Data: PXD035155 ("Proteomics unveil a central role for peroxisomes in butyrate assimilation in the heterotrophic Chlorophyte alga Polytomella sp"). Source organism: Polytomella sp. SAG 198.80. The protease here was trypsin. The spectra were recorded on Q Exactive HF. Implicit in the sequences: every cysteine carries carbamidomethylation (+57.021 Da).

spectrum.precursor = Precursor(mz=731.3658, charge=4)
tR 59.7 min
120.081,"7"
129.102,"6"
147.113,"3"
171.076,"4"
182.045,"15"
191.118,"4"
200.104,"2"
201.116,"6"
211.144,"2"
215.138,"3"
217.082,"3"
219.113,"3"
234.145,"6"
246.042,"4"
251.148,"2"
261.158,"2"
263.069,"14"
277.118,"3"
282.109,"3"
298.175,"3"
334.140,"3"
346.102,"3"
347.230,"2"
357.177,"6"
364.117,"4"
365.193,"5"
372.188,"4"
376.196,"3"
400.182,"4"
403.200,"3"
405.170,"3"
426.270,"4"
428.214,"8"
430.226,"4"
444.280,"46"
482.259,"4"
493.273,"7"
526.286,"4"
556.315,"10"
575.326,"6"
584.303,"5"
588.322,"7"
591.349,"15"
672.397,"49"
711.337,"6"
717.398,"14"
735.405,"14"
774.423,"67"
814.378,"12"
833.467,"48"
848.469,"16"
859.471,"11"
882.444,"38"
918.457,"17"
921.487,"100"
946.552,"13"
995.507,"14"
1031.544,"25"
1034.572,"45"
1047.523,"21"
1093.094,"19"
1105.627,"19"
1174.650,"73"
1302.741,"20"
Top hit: DM[Oxidation]TDM[Oxidation]LDFAALHNIKPMIELFPLSK
Confidence: very strong, 99%
Close rivals: n/a
Modifications: oxidation on M2 and oxidation on M5
Molecular formula: C131H208N30O39S3
Matched intensity: 32%
Peaks accounted for:
147.113 → y1
234.145 → y2
347.230 → y3
444.280 → y4
591.349 → y5
833.467 → y7
946.552 → y8
1174.650 → y10
1302.741 → y11
556.315 → y14^3+
263.069 → b2
364.117 → b3
129.102 → y1-H2O
426.270 → y4-H2O
346.102 → b3-H2O
298.175 → internal-PLS
334.140 → internal-DFA
365.193 → internal-LHN
120.081 → imm(F)